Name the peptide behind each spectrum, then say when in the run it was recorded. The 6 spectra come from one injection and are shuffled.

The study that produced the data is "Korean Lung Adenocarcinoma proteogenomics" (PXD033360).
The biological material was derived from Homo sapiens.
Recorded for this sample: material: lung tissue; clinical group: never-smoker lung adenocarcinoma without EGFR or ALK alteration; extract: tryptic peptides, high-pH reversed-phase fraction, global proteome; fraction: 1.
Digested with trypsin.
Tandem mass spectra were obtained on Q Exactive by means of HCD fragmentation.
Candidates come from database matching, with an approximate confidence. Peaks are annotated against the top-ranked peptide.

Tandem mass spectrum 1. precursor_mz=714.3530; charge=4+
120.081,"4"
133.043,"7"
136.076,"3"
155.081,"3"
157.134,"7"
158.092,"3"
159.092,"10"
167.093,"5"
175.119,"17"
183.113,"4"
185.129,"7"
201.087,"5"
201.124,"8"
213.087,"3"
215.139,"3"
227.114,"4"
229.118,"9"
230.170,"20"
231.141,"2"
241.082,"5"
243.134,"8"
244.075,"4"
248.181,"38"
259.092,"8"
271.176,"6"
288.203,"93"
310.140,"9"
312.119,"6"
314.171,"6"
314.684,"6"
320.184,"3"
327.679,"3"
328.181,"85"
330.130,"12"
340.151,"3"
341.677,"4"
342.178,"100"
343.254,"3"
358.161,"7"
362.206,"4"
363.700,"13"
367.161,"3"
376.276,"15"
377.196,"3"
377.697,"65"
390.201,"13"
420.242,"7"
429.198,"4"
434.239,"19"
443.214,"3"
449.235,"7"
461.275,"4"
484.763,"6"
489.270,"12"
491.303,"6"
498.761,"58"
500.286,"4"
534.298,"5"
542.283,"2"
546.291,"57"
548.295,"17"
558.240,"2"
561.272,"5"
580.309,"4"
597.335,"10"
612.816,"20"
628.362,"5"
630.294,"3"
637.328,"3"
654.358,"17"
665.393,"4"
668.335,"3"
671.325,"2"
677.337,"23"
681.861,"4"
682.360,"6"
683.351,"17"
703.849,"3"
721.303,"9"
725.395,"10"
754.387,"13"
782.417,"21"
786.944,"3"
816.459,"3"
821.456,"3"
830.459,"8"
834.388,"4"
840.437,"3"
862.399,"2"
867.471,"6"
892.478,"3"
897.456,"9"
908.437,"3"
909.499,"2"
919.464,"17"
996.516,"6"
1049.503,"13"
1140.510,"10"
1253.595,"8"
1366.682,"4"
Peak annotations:
mz,ion
175.119,y1
288.203,y2
500.286,y4
597.335,y5
654.358,y6
327.679,y6++
725.395,y7
782.417,y8
390.201,b1
489.270,b2
546.291,b3
683.351,b4
342.178,b4++
754.387,b5
377.697,b5++
867.471,b6
434.239,b6++
996.516,b7
498.761,b7++
548.295,b8++
612.816,b9++
677.337,b10++
158.092,y1-NH3
271.176,y2-NH3
580.309,y5-NH3
637.328,y6-NH3
1140.510,y11-CH4SO
1253.595,y12-CH4SO
1366.682,y13-CH4SO
668.335,b10-H2O++
703.849,b11-H2O++
362.206,a1
461.275,a2
155.081,GP internal
157.134,AL-CO internal
185.129,AL internal
201.087,EA internal
201.124,EV-CO internal
213.087,PD internal
215.139,LE-CO internal
229.118,EV internal
241.082,EE-H2O internal
243.134,LE internal
259.092,EE internal
310.140,PPD internal
312.119,EEA-H2O internal
314.171,ALE internal
330.130,EEA internal
340.151,EVE-H2O internal
358.161,EVE internal
367.161,GPPD internal
429.198,VEEA internal
443.214,EEAL internal
133.043,immonium C(cam)
230.170,whole tag
Best match: [TMT6plex]-C[Carbamidomethyl]VGHALEVEEALLC[Carbamidomethyl]M[Oxidation]DGAGPPDLR (prob. 90%)
Eluted at 153.3 min

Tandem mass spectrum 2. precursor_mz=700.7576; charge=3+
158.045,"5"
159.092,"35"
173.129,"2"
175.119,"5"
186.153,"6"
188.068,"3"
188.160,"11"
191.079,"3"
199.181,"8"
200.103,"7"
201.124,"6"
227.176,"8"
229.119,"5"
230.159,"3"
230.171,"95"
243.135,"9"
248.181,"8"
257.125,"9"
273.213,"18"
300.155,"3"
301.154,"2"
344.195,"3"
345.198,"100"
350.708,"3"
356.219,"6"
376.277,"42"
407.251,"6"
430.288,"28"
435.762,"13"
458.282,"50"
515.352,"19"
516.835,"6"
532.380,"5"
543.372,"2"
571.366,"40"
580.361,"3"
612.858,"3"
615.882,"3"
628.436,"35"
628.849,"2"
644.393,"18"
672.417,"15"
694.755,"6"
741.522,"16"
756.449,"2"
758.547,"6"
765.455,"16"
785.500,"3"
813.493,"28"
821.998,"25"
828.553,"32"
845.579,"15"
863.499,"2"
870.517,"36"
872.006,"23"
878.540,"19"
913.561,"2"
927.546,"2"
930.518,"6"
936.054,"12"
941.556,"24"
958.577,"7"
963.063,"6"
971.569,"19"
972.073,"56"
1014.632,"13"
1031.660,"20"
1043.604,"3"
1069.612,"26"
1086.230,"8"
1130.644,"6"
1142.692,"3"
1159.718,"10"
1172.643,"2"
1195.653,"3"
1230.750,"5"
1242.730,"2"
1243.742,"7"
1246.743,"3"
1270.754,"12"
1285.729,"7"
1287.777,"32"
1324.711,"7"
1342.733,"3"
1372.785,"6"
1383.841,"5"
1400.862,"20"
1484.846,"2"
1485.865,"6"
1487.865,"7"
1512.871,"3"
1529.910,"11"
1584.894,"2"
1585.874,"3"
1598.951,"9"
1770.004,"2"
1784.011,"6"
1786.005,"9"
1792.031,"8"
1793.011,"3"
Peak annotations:
mz,ion
376.277,y1
532.380,y2
758.547,y4
845.579,y5
1031.660,y6
1159.718,y7
580.361,y7++
1230.750,y8
615.882,y8++
1287.777,y9
644.393,y9++
1400.862,y10
1529.910,y11
765.455,y11++
821.998,y12++
878.540,y13++
345.198,b1
458.282,b2
571.366,b3
813.493,b5
870.517,b6
941.556,b7
1069.612,b8
1342.733,b10
515.352,y2-NH3
628.436,y3-NH3
741.522,y4-NH3
828.553,y5-NH3
1014.632,y6-NH3
1142.692,y7-NH3
1270.754,y9-NH3
1383.841,y10-NH3
1512.871,y11-NH3
756.449,y11-H2O++
1324.711,b10-H2O
430.288,a2
543.372,a3
785.500,a5
913.561,a7
694.755,prec-H2O+++
173.129,SI-CO internal
199.181,IL-CO internal
200.103,AQ internal
201.124,SI internal
227.176,IL internal
243.135,LE internal
257.125,GAQ internal
300.155,EIG internal
356.219,ILE internal
159.092,immonium W
230.171,whole tag
Best match: [TMT6plex]-DILEIGAQWSILRK[TMT6plex] (prob. 99%)
Eluted at 168.9 min

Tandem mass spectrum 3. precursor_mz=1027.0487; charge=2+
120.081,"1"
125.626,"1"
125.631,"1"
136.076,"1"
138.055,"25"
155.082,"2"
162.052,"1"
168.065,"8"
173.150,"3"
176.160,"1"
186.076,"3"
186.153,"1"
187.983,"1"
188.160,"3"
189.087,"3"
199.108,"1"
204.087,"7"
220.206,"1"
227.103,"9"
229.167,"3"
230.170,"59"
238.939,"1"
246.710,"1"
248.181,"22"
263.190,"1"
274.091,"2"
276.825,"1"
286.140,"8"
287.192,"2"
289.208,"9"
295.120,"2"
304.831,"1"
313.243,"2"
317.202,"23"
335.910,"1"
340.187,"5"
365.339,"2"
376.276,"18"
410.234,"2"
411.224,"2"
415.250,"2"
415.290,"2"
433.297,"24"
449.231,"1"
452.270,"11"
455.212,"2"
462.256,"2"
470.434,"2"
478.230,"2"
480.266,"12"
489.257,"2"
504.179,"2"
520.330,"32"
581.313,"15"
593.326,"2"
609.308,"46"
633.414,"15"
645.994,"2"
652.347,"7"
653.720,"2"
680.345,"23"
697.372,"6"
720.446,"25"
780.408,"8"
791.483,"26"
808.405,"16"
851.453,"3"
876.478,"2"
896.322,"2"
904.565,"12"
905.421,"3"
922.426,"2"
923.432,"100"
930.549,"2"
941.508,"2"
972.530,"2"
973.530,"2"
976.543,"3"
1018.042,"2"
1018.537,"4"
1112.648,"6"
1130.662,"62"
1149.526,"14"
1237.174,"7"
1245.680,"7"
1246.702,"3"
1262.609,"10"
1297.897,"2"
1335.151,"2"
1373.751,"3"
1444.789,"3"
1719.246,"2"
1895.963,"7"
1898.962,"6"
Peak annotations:
mz,ion
376.276,y1
433.297,y2
520.330,y3
633.414,y4
720.446,y5
791.483,y6
904.565,y7
1130.662,y9
1245.680,y10
1373.751,y11
1444.789,y12
317.202,b1
480.266,b2
609.308,b3
680.345,b4
808.405,b5
923.432,b6
1149.526,b8
1262.609,b9
415.290,y2-H2O
1112.648,y9-H2O
462.256,b2-H2O
905.421,b6-H2O
289.208,a1
452.270,a2
581.313,a3
652.347,a4
780.408,a5
1018.042,prec-H2O++
1018.537,prec-NH3++
199.108,PE-CO internal
227.103,PE internal
340.187,PEI internal
411.224,PEIA internal
455.212,DPEI internal
136.076,immonium Y
230.170,whole tag
Best match: [TMT6plex]-SYEAQDPEIASLSGK[TMT6plex] (prob. 99%)
Eluted at 140.5 min

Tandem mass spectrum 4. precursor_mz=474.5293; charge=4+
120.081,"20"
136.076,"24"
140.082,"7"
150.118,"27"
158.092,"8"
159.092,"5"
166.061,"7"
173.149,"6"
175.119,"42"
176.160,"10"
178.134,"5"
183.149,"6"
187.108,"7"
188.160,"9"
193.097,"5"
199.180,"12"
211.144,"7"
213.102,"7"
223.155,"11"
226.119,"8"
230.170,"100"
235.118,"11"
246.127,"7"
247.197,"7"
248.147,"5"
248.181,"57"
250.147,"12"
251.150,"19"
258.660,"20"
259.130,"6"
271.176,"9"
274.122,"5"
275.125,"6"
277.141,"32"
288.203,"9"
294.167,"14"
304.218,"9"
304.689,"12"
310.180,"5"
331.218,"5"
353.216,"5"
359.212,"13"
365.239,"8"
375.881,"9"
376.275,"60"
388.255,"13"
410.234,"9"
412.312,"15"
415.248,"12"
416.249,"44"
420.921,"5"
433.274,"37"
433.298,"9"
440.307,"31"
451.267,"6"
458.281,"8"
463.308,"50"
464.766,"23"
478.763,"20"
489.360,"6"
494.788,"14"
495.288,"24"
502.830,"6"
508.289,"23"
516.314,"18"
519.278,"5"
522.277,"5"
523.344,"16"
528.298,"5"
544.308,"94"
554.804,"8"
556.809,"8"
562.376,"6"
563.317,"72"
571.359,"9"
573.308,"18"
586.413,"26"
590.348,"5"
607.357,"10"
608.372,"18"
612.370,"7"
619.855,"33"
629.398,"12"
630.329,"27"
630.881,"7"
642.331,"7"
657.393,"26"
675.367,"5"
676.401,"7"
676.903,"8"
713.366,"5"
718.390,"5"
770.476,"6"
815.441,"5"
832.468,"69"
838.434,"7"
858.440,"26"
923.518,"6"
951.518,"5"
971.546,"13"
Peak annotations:
mz,ion
175.119,y1
288.203,y2
451.267,y3
508.289,y4
607.357,y5
832.468,y7
494.788,y8++
563.317,y9++
375.881,y9+++
619.855,y10++
676.401,y11++
416.249,b1
544.308,b2
657.393,b3
770.476,b4
158.092,y1-NH3
271.176,y2-NH3
718.390,y6-NH3
815.441,y7-NH3
971.546,y8-NH3
554.804,y9-NH3++
388.255,a1
516.314,a2
629.398,a3
519.278,HRPQ internal
136.076,immonium Y
159.092,immonium W
230.170,whole tag
676.903,y11++ 13C
Best match: [TMT6plex]-WQLLHRPQVGYIR (prob. 99%)
Eluted at 129.5 min

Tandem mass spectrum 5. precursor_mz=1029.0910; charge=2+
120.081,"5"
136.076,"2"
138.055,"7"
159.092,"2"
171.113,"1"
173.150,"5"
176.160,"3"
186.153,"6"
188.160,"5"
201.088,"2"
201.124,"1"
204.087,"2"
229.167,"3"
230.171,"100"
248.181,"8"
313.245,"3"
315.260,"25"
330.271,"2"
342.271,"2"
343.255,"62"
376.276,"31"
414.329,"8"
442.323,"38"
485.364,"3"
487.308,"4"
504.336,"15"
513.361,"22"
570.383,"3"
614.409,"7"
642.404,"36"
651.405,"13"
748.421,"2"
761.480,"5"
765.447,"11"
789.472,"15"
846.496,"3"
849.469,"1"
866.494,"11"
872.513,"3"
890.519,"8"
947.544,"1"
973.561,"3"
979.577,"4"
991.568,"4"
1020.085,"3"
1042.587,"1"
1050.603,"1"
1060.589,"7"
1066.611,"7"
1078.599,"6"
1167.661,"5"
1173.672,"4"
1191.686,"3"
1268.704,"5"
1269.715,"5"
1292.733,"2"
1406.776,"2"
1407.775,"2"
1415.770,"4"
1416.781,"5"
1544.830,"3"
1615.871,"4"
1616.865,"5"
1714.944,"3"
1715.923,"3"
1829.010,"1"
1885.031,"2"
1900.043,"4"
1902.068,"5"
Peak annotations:
mz,ion
376.276,y1
504.336,y2
651.405,y3
765.447,y4
866.494,y5
979.577,y6
1066.611,y7
1167.661,y8
1268.704,y9
1415.770,y10
1544.830,y11
343.255,b1
442.323,b2
513.361,b3
642.404,b4
789.472,b5
890.519,b6
991.568,b7
1078.599,b8
1191.686,b9
1292.733,b10
1406.776,b11
487.308,y2-NH3
748.421,y4-NH3
849.469,y5-NH3
872.513,b6-H2O
973.561,b7-H2O
1060.589,b8-H2O
1173.672,b9-H2O
315.260,a1
414.329,a2
485.364,a3
614.409,a4
761.480,a5
1050.603,a8
1020.085,prec-H2O++
171.113,VA internal
201.088,AE internal
201.124,SL internal
120.081,immonium F
230.171,whole tag
1269.715,y9 13C
1407.775,b11 13C
1416.781,y10 13C
Best match: [TMT6plex]-LVAEFTTSLTNFQK[TMT6plex] (prob. 99%)
Eluted at 172.3 min

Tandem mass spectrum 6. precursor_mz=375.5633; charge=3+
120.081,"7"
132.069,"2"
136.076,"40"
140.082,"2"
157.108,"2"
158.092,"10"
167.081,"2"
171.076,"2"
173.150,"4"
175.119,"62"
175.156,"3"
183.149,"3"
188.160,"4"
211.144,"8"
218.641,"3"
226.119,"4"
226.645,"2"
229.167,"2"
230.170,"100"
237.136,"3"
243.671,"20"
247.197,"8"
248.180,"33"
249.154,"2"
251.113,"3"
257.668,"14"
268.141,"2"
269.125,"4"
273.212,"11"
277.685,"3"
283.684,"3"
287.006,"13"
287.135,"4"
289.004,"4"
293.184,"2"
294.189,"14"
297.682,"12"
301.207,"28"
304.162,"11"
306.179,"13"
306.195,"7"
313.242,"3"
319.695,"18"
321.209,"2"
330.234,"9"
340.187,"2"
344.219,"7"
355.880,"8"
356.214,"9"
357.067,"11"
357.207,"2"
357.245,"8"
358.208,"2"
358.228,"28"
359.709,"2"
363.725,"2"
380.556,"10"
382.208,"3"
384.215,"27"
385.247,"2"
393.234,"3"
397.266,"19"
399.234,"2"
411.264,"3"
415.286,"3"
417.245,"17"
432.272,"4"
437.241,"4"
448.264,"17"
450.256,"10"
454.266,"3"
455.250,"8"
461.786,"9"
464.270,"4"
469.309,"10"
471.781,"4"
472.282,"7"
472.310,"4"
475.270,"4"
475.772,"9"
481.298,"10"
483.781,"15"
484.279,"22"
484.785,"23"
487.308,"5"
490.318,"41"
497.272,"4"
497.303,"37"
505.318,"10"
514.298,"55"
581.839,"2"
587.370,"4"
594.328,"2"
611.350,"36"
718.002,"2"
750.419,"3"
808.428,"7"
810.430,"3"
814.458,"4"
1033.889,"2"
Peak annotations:
mz,ion
175.119,y1
304.162,y2
417.245,y3
514.298,y4
611.350,y5
306.179,y5++
358.228,b1
257.668,b2++
306.195,b3++
411.264,b5++
157.108,y1-H2O
158.092,y1-NH3
287.135,y2-NH3
399.234,y3-H2O
497.272,y4-NH3
594.328,y5-NH3
750.419,y6-NH3
497.303,b2-NH3
249.154,b2-NH3++
297.682,b3-NH3++
330.234,a1
340.187,PLE internal
437.241,PPLE internal
230.170,whole tag
Best match: [TMT6plex]-QRPPLER (prob. 99%)
Eluted at 70.9 min